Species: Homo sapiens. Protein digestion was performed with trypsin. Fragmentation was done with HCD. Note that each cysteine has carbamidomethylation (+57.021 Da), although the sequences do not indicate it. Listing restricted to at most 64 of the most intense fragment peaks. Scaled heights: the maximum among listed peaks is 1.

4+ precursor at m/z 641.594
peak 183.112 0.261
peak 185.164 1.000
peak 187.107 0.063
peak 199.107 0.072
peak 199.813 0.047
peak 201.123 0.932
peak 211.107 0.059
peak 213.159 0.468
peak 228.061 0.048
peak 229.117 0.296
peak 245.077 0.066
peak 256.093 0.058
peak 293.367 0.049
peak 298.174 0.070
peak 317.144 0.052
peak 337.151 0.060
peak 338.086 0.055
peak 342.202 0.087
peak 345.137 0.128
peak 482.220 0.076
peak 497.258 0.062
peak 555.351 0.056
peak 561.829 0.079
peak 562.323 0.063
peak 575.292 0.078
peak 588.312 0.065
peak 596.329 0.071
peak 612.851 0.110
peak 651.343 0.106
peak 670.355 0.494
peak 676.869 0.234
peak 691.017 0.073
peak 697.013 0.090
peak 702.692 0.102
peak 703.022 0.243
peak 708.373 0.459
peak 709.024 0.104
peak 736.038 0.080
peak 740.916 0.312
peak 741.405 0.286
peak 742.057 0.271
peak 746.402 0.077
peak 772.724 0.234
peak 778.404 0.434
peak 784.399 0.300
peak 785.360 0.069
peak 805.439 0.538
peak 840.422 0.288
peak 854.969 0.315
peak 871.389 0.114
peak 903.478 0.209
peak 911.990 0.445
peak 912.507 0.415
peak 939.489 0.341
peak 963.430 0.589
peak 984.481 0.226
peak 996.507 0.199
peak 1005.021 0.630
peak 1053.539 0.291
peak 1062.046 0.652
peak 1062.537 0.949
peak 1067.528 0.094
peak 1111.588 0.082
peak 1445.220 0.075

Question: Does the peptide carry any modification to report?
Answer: No, none.

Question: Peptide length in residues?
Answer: It has 22 residues.

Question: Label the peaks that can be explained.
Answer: 561.829 = y9(2+) | 676.869 = y11(2+) +ET | 740.916 = y12(2+) +K | 805.439 = y13(2+) +E | 854.969 = y14(2+) +V | 911.990 = y15(2+) +N | 651.343 = y16(3+) +E | 1005.021 = y17(2+) +G | 670.355 = y17(3+) | 1062.046 = y18(2+) +N | 708.373 = y18(3+) | 1111.588 = y19(2+) +V | 741.405 = y19(3+) | 784.399 = y20(3+) +E | 213.159 = b2 +LV | 342.202 = b3 +E | 903.478 = y15-NH3(2+) | 996.507 = y17-NH3(2+) | 1053.539 = y18-NH3(2+) | 185.164 = a2 | 187.107 = internal VS | 201.123 = internal VE-CO | 211.107 = internal VE-H2O | 229.117 = internal VE

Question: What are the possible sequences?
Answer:
  LVEVNGENVEKETHQQVVSRIR	very strong

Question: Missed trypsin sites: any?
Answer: Uncut after K11 and R20; total 2.

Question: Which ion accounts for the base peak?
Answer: m/z 185.164 is labelled a2, which refers to the first 2 residues (LV), charge 1+, minus CO.

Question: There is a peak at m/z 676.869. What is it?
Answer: Peak at m/z 676.869, assigned y11(2+): the last 11 residues (ETHQQVVSRIR), charge 2+.